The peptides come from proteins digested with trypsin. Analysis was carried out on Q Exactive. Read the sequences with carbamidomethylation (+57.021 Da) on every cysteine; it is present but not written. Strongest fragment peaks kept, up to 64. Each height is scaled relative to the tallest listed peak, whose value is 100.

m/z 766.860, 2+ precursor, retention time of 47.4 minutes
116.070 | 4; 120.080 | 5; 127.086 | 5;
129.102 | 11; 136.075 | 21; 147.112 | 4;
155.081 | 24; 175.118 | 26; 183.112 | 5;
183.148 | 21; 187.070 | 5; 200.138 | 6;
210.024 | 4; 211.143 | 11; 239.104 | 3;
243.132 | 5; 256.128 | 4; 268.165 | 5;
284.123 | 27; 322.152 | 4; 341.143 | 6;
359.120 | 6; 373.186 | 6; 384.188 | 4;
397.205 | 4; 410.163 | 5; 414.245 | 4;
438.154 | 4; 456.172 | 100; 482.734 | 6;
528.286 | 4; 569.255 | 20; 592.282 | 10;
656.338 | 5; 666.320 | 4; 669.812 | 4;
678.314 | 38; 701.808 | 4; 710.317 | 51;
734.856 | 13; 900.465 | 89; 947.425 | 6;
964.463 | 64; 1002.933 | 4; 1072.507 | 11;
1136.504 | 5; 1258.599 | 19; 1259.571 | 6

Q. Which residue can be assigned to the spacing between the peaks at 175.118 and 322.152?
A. They sit 147.034 apart, and that matches methionine (M) with oxidation (residue mass 147.035).

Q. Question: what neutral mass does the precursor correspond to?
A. A neutral mass of 1531.705 Da follows from (m/z − 1.00728) × 2.

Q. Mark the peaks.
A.
| m/z | ion |
|---|---|
| 175.118 | y1 +R |
| 322.152 | y2 +M[Oxidation] |
| 592.282 | y5 +NGV |
| 964.463 | y8 +PFQ |
| 482.734 | y8++ |
| 1136.504 | y10 +GD |
| 710.317 | y13++ +PGE |
| 211.143 | b2 +IP |
| 268.165 | b3 +G |
| 397.205 | b4 +E |
| 569.255 | b6 +GD |
| 414.245 | y4-CH4SO |
| 528.286 | y5-CH4SO |
| 900.465 | y8-CH4SO |
| 947.425 | y8-NH3 |
| 1072.507 | y10-CH4SO |
| 678.314 | y13-CH4SO++ |
| 701.808 | y13-NH3++ |
| 183.148 | a2 |
| 734.856 | precursor-CH4SO++ |
| 284.123 | internal PGE |
| 341.143 | internal PGEG |
| 359.120 | internal GEGD |
| 373.186 | internal PFQ |
| 456.172 | internal PGEGD |
| 120.080 | imm. F |

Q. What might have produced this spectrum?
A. IPGEGDPFQNGVM[Oxidation]R - confident, 99%